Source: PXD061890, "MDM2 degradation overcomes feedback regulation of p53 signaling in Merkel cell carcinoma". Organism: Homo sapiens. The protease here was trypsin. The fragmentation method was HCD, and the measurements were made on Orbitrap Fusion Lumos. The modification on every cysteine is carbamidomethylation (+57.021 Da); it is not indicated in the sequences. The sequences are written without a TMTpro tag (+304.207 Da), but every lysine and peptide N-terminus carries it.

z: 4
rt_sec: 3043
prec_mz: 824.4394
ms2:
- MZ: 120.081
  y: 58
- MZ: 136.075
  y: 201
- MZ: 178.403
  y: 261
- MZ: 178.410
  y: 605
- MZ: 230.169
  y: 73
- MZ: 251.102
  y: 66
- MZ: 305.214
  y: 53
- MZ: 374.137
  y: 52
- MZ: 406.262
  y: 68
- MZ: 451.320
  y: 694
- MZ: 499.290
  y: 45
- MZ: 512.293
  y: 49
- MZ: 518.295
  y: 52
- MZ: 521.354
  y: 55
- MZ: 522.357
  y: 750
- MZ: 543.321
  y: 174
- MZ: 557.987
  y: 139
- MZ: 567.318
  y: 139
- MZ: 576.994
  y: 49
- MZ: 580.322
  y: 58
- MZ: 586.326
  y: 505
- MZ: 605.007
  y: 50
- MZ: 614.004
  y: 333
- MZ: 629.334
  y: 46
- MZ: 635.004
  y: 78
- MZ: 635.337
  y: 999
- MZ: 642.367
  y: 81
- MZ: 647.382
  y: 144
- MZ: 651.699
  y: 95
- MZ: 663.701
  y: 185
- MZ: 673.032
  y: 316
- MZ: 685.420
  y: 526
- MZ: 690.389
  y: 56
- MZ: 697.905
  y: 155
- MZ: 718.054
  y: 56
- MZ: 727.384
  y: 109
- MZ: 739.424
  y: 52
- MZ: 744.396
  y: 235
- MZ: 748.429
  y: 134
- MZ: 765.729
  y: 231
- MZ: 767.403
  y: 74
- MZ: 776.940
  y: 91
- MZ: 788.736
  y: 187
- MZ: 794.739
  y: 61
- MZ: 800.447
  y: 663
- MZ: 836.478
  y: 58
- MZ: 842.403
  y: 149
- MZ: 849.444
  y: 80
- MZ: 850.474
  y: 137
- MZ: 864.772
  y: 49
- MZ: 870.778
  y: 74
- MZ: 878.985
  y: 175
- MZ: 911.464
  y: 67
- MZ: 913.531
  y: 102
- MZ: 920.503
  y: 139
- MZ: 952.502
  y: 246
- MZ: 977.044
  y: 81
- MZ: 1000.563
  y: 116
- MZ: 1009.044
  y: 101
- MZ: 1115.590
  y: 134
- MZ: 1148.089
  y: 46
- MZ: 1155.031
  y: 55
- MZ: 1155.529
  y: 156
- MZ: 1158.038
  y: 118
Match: THFGGGKTTGFGM[Oxidation]IYDSLDYAK (99%)
Precursor error: +2.2 ppm
Bond coverage: 18 of 21
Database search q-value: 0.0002
Protein's organism: Homo sapiens
Observed mass: 3293.728 Da
Order not fixed by the main ion series: G4-K7
Peaks accounted for: 451.32 y_1, 522.36 y_2, 685.42 y_3, 800.45 y_4, 913.53 y_5, 1000.56 y_6, 1115.59 y_7, 406.26 b_1, 543.32 b_2, 690.39 b_3, 647.38 b_7^2+, 697.91 b_8^2+, 748.43 b_9^2+, 499.29 b_9^3+, 776.94 b_10^2+, 518.30 b_10^3+, 850.47 b_11^2+, 567.32 b_11^3+, 878.99 b_12^2+, 586.33 b_12^3+, 952.50 b_13^2+, 635.34 b_13^3+, 1009.04 b_14^2+, 673.03 b_14^3+, 727.38 b_15^3+, 1148.09 b_16^2+, 765.73 b_16^3+, 794.74 b_17^3+, 870.78 b_19^3+, 739.42 b_9-H2O^2+, 120.08 imm. F, 136.08 imm. Y, 305.21 cleaved tag